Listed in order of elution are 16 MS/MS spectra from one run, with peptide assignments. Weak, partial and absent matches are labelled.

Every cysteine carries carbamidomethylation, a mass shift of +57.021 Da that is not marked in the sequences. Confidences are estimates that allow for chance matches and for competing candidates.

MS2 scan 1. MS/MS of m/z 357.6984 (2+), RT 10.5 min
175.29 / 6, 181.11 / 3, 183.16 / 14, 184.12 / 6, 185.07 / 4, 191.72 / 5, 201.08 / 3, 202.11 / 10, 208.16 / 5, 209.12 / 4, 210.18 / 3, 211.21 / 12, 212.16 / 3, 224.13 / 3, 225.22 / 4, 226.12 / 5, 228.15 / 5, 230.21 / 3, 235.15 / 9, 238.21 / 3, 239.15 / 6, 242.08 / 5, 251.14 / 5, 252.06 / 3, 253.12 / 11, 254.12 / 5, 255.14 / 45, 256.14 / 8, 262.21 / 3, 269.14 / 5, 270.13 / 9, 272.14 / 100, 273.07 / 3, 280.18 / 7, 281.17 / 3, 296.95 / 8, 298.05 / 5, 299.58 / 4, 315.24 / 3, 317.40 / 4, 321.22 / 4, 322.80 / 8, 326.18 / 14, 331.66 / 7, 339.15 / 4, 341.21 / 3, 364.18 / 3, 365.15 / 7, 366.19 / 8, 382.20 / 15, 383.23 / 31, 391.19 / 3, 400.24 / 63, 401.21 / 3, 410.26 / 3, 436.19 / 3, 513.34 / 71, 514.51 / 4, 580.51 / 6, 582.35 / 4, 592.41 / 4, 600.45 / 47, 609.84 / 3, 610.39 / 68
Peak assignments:
202.11 b2+
255.14 b3-H2O+
272.14 y2+
513.34 y5+
514.51 y5+ iso1
582.35 y6-H2O+
600.45 y6+
Suggested sequence: NSALGPR
Match confidence: 45%
Alternative assignments: NSLAGPR (confidence 15%); other (confidence 40%)

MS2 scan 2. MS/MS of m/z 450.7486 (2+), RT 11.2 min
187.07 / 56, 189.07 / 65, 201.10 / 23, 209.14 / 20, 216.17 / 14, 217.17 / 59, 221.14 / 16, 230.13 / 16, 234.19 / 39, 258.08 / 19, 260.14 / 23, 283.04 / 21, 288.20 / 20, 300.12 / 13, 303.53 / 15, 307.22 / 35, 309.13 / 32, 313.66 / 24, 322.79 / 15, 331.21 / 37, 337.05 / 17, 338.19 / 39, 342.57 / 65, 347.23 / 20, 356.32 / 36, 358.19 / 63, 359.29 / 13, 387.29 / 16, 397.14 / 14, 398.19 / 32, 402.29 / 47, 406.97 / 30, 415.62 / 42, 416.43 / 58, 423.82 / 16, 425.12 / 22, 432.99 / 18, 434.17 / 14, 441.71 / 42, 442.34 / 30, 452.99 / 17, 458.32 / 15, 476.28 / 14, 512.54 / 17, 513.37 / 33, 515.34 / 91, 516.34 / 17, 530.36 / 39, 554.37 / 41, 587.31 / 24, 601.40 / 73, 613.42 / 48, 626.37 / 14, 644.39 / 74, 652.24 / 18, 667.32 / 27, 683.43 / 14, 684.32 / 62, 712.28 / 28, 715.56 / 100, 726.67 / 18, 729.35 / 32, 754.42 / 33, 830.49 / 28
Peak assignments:
260.14 y2+
283.04 b3-NH3+
300.12 b3+
331.21 y3+
402.29 y4+
441.71 precursor-H2O++
530.36 y5+
601.40 y6+
729.35 y7+
754.42 b8+
Suggested sequence: GNQAQAALK
Match confidence: 90%
Error: +0.2 ppm

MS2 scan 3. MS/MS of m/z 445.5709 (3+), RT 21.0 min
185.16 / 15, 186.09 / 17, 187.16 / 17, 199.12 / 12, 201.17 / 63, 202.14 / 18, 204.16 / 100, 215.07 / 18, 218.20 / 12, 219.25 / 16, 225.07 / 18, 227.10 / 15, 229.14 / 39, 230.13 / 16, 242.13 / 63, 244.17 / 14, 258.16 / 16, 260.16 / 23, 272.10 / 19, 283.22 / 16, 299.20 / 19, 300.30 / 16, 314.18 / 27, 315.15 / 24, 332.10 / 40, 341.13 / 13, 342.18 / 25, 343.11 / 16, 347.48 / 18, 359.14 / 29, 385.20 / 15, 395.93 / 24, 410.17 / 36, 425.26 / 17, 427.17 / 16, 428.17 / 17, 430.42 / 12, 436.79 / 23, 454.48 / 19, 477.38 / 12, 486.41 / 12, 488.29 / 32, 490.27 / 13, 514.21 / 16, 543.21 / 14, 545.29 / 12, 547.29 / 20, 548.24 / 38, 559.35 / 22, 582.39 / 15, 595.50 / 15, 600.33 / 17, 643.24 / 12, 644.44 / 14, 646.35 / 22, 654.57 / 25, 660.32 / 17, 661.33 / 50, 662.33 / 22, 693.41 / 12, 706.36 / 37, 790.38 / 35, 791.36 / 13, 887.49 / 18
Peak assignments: nothing assigned
Suggested sequence: not identified

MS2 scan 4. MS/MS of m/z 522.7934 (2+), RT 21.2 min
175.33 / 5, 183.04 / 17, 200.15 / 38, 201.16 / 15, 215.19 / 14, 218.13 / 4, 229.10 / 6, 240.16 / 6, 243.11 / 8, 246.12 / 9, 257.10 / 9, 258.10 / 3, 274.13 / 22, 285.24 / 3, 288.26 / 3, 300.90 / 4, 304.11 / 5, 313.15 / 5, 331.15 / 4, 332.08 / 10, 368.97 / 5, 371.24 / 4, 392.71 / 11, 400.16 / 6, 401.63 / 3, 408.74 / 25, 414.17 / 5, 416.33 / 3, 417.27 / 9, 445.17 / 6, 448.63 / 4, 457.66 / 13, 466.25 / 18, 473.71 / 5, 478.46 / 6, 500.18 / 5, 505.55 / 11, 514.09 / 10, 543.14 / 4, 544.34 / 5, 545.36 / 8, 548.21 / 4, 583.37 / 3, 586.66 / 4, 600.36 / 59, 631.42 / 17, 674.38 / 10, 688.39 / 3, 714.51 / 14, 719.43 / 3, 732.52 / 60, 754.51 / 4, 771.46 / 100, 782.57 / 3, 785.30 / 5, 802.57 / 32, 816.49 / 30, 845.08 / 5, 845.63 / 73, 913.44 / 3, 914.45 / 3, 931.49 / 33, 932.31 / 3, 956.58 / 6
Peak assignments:
183.04 b2-H2O+
201.16 b2+
240.16 b3-H2O+
257.10 y2-NH3+
274.13 y2+
371.24 y3-H2O+
466.25 y8++
514.09 precursor-H2O++
631.42 y5+
771.46 b7+
913.44 y8-H2O+
914.45 y8-NH3+
931.49 y8+
932.31 y8+ iso1
Suggested sequence: LSGREIDVR
Match confidence: 45%
Alternative assignments: ISGREIDVR (confidence 45%)

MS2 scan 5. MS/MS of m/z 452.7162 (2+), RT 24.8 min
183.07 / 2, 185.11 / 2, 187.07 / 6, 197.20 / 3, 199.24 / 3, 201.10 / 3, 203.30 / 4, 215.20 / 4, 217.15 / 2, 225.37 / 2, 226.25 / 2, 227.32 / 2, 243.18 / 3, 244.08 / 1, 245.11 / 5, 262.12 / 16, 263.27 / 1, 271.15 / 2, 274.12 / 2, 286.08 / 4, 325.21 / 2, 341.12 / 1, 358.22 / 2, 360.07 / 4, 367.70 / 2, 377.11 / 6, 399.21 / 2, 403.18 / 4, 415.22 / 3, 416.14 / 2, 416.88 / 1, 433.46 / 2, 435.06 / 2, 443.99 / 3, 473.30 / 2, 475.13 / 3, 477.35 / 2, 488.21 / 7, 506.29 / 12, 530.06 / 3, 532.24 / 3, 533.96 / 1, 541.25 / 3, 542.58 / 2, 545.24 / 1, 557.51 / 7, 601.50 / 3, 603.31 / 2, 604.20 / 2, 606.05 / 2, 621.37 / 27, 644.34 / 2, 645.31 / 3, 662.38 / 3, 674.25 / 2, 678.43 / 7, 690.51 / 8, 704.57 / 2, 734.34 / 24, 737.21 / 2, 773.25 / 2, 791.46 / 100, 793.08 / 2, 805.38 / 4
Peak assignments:
262.12 y2+
377.11 y3+
488.21 y4-H2O+
506.29 y4+
603.31 y5-H2O+
621.37 y5+
734.34 y6+
791.46 y7+
Suggested sequence: IGIDEDDK
Match confidence: 95%
Error: -0.8 ppm
Protein's organism: Mus musculus

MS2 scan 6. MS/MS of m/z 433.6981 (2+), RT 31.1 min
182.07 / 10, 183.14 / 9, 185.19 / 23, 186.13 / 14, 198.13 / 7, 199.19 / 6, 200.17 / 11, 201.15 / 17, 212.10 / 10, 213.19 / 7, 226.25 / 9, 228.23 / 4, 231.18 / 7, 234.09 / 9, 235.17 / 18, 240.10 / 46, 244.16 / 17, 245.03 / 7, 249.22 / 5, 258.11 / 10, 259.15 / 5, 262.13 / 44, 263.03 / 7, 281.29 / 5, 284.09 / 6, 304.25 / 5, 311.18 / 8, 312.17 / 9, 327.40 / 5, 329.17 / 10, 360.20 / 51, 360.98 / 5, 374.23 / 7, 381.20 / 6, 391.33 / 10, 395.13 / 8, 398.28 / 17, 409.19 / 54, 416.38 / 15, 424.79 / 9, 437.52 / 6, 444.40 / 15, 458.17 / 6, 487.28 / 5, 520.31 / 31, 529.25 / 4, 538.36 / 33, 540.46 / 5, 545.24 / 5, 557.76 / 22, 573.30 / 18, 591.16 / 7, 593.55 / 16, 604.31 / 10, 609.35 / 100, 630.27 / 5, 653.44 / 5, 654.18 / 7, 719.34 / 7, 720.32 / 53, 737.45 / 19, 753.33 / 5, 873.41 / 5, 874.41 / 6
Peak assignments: nothing assigned
Suggested sequence: not identified

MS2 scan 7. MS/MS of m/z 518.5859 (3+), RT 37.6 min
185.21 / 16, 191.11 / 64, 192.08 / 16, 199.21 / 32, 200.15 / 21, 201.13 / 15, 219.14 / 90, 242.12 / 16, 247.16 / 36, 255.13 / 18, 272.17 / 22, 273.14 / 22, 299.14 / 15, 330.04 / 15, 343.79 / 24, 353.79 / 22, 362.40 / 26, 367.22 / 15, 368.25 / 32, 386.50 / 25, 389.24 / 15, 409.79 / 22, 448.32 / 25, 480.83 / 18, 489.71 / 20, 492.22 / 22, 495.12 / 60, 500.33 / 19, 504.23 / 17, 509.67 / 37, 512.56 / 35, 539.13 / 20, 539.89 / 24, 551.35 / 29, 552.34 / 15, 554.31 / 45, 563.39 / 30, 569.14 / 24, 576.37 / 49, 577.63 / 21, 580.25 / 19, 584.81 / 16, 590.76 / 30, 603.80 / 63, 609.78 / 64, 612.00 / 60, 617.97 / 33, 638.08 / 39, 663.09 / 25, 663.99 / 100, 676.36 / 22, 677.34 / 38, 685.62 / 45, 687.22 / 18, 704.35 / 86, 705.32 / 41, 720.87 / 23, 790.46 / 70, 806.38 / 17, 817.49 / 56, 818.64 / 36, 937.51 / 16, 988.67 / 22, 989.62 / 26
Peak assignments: nothing assigned
Suggested sequence: no peptide assigned

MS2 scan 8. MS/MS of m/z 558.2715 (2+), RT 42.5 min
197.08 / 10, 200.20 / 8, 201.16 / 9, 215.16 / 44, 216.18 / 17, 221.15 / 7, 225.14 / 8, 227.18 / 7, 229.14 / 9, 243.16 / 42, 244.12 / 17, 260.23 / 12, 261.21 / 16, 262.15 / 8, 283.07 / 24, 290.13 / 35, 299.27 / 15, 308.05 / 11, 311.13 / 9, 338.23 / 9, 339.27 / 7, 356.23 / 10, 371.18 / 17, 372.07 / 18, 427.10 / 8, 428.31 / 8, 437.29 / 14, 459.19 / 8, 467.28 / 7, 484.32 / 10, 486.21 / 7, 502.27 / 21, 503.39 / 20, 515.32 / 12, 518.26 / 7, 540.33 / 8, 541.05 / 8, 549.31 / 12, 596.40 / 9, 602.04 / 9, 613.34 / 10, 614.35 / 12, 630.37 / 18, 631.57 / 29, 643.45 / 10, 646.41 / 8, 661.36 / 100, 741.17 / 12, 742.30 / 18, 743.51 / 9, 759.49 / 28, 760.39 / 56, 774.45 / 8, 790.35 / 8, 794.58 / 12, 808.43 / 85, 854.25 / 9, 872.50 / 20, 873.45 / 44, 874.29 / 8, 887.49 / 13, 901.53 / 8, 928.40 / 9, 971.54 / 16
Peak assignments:
243.16 y2-NH3+
260.23 y2+
290.13 b3-H2O+
308.05 b3+
356.23 y3-H2O+
427.10 a4+
437.29 b4-H2O+
549.31 precursor-H2O++
613.34 b6+
661.36 y6+
742.30 b7+
790.35 y7-H2O+
808.43 y7+
971.54 y8+
Suggested sequence: GSYFGTENLK
Match confidence: 90%
Error: -0.9 ppm
Protein's organism: Mus musculus

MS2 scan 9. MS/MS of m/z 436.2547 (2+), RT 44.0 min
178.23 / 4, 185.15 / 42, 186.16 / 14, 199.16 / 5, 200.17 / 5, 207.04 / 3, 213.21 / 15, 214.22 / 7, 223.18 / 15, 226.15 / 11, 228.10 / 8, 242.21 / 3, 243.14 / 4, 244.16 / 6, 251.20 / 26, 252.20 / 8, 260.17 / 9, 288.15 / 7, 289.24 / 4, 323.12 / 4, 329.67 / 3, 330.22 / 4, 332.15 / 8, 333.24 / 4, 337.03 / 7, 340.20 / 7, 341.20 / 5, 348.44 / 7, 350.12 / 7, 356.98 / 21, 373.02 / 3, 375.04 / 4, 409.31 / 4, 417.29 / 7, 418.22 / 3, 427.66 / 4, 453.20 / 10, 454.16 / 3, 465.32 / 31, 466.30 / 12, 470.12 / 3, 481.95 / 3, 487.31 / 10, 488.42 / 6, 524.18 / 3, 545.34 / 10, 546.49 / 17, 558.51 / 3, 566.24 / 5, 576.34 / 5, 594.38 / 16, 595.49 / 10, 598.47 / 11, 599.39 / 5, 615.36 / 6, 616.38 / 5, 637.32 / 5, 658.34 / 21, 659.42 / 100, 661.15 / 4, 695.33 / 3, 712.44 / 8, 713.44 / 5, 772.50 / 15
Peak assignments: nothing assigned
Suggested sequence: unassigned

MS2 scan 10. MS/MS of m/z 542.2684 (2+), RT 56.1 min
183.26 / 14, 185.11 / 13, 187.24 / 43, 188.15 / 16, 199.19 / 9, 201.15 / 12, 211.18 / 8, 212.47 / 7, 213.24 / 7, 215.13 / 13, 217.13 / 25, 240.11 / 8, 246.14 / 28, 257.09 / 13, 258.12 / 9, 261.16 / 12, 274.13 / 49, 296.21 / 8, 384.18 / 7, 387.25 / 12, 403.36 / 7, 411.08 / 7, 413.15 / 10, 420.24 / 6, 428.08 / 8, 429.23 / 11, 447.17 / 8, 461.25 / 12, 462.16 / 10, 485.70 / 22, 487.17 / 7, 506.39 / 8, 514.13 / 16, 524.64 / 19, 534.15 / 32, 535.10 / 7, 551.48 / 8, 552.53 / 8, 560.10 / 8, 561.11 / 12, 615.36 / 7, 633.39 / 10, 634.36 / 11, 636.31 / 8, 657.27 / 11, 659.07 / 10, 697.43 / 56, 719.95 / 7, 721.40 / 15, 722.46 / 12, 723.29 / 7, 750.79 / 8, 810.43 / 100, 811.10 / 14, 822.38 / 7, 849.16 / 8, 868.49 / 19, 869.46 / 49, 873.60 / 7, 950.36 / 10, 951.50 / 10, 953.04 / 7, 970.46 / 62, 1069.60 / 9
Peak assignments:
246.14 a2+
261.16 y2+
274.13 b2+
387.25 b3+
429.23 y3-H2O+
447.17 y3+
485.70 y7++
534.15 y4+
535.10 y4+ iso1
697.43 y5+
810.43 y6+
970.46 y7+
Suggested sequence: ICIYSWNK
Match confidence: 95%
Error: +0.3 ppm
Protein's organism: Mus musculus

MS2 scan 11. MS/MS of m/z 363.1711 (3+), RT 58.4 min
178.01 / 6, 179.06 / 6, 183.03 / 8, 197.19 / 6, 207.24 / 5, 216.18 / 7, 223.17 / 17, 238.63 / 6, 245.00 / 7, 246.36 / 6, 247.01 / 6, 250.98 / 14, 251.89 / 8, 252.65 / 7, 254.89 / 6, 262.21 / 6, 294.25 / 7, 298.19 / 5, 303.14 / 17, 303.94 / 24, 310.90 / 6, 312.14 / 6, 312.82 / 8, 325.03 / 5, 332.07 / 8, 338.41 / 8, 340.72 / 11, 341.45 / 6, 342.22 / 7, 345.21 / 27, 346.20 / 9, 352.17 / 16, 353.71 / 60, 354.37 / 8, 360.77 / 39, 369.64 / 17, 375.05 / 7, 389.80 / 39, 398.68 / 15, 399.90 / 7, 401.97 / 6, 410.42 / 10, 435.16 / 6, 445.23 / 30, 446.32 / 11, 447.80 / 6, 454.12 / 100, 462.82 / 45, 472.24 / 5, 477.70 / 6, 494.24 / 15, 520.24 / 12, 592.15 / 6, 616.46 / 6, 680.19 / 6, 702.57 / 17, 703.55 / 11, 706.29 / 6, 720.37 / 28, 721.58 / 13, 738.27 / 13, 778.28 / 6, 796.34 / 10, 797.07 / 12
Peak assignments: nothing assigned
Suggested sequence: not identified

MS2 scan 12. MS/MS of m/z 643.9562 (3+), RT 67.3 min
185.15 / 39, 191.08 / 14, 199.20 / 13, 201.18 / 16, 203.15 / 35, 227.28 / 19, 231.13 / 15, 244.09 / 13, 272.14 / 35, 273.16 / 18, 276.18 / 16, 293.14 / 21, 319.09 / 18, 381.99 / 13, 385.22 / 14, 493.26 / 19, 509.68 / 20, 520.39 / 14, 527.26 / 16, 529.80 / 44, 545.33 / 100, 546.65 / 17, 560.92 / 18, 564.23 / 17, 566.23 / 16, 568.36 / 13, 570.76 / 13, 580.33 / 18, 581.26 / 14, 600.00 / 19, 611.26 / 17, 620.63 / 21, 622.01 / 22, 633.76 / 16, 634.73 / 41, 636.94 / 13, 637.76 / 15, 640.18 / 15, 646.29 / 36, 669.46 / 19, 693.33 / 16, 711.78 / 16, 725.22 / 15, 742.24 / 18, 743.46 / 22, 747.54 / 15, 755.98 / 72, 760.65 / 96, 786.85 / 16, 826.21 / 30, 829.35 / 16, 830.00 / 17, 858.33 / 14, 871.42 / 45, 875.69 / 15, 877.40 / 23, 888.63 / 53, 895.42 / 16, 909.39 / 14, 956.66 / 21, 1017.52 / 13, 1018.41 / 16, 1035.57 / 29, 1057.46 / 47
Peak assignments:
185.15 b2+
272.14 b3+
319.09 y3+
385.22 b4-H2O+
527.26 y5-H2O+
545.33 y5+
566.23 b5+
646.29 y6+
693.33 b12++
760.65 y7+
830.00 y14++
888.63 y8+
895.42 b8+
1035.57 y9+
Suggested sequence: ALSMYEEAFQNTPEGDK
Match confidence: 99%
Error: +0.3 ppm
Protein's organism: Mus musculus

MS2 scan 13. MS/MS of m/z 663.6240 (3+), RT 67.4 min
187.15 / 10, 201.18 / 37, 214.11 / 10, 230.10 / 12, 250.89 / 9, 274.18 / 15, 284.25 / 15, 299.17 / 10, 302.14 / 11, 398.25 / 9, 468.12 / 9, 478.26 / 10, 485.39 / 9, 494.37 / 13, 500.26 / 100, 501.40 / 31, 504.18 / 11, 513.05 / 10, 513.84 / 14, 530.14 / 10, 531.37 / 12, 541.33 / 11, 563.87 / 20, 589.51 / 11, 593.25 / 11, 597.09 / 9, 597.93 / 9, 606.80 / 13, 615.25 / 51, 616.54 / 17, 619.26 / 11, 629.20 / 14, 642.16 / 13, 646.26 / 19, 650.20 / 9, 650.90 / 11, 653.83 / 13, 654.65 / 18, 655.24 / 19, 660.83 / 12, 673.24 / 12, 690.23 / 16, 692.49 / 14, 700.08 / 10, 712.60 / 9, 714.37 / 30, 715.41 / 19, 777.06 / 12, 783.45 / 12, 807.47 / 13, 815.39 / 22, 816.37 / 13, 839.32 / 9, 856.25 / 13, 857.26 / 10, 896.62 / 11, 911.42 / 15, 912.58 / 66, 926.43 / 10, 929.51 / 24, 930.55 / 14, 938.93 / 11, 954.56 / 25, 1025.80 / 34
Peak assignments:
274.18 y2+
500.26 y4+
501.40 y4+ iso1
530.14 b4+
615.25 y5+
673.24 b5-NH3+
690.23 b5+
714.37 y6+
815.39 y7+
816.37 y7+ iso1
929.51 y8+
930.55 y8+ iso1
Suggested sequence: WNDNCPSWNTVDPEVR
Match confidence: 99%
Error: +1.0 ppm

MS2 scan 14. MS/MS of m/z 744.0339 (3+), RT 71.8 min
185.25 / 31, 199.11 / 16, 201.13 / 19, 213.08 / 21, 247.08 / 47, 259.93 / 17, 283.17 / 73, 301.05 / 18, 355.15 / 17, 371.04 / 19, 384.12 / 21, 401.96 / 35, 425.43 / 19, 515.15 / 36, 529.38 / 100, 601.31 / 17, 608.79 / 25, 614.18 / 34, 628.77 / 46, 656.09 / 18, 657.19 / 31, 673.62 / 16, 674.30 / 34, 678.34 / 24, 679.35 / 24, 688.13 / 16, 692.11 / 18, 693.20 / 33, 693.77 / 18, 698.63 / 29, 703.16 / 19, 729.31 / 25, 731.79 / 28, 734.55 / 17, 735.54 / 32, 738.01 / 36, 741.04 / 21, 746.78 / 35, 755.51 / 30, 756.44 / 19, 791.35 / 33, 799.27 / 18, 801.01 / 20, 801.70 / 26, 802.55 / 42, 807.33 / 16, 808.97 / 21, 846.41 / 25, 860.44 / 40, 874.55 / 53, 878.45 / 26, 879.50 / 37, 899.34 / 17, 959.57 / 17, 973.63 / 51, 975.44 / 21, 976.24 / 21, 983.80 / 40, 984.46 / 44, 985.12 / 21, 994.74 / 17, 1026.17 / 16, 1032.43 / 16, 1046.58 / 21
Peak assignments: nothing assigned
Suggested sequence: unassigned

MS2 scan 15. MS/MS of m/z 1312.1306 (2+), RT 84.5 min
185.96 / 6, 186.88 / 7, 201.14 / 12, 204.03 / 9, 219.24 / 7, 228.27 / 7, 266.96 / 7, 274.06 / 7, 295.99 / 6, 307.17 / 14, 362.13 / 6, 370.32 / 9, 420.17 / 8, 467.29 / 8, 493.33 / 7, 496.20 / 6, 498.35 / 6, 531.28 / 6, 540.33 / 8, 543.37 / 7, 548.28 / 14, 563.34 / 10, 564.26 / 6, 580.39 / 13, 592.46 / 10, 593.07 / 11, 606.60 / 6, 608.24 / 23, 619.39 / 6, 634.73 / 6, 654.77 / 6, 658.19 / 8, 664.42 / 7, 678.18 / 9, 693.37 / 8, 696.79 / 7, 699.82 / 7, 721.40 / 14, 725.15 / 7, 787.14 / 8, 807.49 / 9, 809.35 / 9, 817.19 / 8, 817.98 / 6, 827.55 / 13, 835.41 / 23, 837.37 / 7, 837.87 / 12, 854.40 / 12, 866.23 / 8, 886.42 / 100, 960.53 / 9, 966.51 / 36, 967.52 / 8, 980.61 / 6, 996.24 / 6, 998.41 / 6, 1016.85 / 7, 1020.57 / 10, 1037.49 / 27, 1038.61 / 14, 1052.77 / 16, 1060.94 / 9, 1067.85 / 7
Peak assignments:
201.14 a2+
307.17 y2+
420.17 y3+
531.28 y4-NH3+
548.28 y4+
580.39 a5+
608.24 b5+
693.37 a6+
721.40 b6+
807.49 a7+
835.41 b7+
886.42 y7+
966.51 b8+
967.52 b8+ iso1
1020.57 b9-NH3+
1037.49 b9+
1038.61 b9+ iso1
Suggested sequence: DIIEHLNMAGGPADTSDPLQQICK
Match confidence: 90%
Error: +1.9 ppm
Protein's organism: Mus musculus

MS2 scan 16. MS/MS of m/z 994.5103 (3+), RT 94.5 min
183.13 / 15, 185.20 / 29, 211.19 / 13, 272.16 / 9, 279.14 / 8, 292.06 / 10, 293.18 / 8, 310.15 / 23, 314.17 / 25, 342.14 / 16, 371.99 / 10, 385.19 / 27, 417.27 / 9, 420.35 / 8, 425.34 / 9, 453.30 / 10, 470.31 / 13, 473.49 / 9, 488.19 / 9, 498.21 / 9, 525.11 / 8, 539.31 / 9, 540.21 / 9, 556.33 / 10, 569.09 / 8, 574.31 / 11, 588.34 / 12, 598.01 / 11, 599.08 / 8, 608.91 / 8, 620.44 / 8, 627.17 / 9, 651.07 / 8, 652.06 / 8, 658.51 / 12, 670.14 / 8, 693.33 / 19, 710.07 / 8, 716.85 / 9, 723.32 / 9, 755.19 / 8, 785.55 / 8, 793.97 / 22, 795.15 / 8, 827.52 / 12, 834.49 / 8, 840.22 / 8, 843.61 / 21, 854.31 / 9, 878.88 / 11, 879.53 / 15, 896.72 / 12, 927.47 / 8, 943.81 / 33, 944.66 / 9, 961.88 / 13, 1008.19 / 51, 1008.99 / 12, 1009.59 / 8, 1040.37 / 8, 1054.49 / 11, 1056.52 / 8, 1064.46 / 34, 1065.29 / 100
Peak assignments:
185.20 b2+
314.17 b3+
385.19 b4+
470.31 a5+
498.21 b5+
627.17 b6+
755.19 b7+
793.97 y15++
834.49 y16-H2O++
843.61 y16++
854.31 b8+
878.88 y17++
943.81 y18++
1008.19 y19++
1064.46 y20++
Suggested sequence: ALEALEQVLEEAVRPGADSAAFQGPWAR
Match confidence: 90%
Error: +1.6 ppm
Protein's organism: Mus musculus

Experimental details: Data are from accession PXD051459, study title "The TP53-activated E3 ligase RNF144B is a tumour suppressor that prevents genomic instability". Species of origin: Mus musculus. The study asks which proteins the TP53 target E3 ubiquitin ligase RNF144B controls during suppression of transformation. Oncogene-expressing (E1A and HRas G12V) mouse embryonic fibroblasts carrying a control shRNA against Renilla luciferase or an shRNA against Rnf144b were compared by label-free steady-state proteomics in three biological replicates each. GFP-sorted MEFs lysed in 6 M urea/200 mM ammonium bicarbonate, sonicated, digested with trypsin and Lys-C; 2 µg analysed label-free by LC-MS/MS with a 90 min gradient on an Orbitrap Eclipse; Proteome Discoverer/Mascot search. Sample conditions: material: oncogene-expressing (E1A, HRas G12V) mouse embryonic fibroblasts; genotype: control shRNA (Renilla); medium: DMEM with 10% FBS. Protein cleavage by trypsin. Spectra were recorded on Orbitrap Eclipse using HCD fragmentation. Low-resolution MS/MS; allow 0.5 m/z on fragment masses.